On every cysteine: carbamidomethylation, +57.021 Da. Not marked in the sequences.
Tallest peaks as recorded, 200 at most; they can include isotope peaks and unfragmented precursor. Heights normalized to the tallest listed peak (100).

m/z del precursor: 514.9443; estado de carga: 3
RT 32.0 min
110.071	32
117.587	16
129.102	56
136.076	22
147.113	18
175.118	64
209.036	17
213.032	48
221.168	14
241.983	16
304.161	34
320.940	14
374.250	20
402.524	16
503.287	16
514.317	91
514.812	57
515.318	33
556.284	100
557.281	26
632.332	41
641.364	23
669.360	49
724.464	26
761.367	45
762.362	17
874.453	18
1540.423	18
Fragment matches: 175.118 y1 | 374.250 y3 | 503.287 y4 | 556.284 b5 | 632.332 y5 | 641.364 a6 | 669.360 b6 | 761.367 y6 | 874.453 y7
Interpretation: RQAAEILEEEAKR
Chance of being right: 99%
Molecular formula: C64H111N21O23
Calculated mass: 1541.8162 Da
Precursor error: -3.3 ppm
Explained intensity: 40%
Bond coverage: 7 of 12
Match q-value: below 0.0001
Protein: Small ribosomal subunit protein uS2 (rpsB, A0A0K2GB56)
Position in protein: 74-86
Taxon: Nitrospira moscoviensis

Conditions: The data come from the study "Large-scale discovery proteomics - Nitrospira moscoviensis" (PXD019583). Derived from Nitrospira moscoviensis. Experimental condition: run type: fraction series; strain: M-1; genome: NZ_CP011801.1; material: cells; medium: NOB mineral salts medium with nitrite; setting: membrane bioreactor, steady state; extract: soluble protein fraction, high pH reversed-phase fractionated; fraction: high pH fraction 8. The digest was prepared with trypsin. Source instrument: Q Exactive.